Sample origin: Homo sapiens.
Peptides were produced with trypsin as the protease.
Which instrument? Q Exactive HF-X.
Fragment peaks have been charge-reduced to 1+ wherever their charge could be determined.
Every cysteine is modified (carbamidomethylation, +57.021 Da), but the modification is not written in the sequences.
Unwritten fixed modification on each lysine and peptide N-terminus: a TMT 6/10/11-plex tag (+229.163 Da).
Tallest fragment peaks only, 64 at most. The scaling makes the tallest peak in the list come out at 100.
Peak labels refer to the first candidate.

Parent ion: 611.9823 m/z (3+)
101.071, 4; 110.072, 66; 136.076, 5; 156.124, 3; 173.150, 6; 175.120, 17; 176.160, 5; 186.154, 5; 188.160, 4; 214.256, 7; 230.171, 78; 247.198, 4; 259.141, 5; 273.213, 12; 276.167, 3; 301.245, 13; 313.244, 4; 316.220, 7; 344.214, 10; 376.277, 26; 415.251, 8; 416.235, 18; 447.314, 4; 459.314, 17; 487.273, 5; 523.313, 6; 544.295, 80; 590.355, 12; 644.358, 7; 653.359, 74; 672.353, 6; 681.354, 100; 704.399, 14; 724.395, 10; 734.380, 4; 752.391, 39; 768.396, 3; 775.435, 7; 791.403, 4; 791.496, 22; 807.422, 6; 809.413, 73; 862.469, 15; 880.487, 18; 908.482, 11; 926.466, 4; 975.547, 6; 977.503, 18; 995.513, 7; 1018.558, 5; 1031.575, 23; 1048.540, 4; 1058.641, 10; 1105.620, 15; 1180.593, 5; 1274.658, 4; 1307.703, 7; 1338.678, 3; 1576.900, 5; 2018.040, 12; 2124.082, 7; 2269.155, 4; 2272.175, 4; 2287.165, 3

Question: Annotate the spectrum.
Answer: {"imm. H": 110.072, "intact tag": 230.171, "a1": 273.213, "y1": 376.277, "b2": 416.235, "y2-CH4SO": 459.314, "b3": 487.273, "y2": 523.313, "b4": 544.295, "y3-CH4SO": 590.355, "a5": 653.359, "b5": 681.354, "y4-CH4SO": 704.399, "a6": 724.395, "b6-H2O": 734.380, "b6": 752.391, "y4": 768.396, "y5-CH4SO": 775.435, "b7-H2O": 791.403, "b7": 809.413, "y6-CH4SO": 862.469, "a8": 880.487, "b8": 908.482, "y6": 926.466, "b9-H2O": 977.503, "b9": 995.513, "y8-CH4SO": 1018.558, "b10-H2O": 1048.540, "b11": 1180.593}

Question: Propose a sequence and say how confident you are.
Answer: ADAGHAGVSANMM[Oxidation]K, probability 95%

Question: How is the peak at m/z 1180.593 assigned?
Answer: m/z 1180.593 is assigned as b11, that is, the first 11 residues (ADAGHAGVSAN), charge 1+.

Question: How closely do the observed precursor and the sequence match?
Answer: The error is -1.5 ppm relative to the theoretical m/z of 611.9832.

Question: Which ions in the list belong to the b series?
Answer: b2, b3, b4, b5, b6, b7, b8, b9 and b11.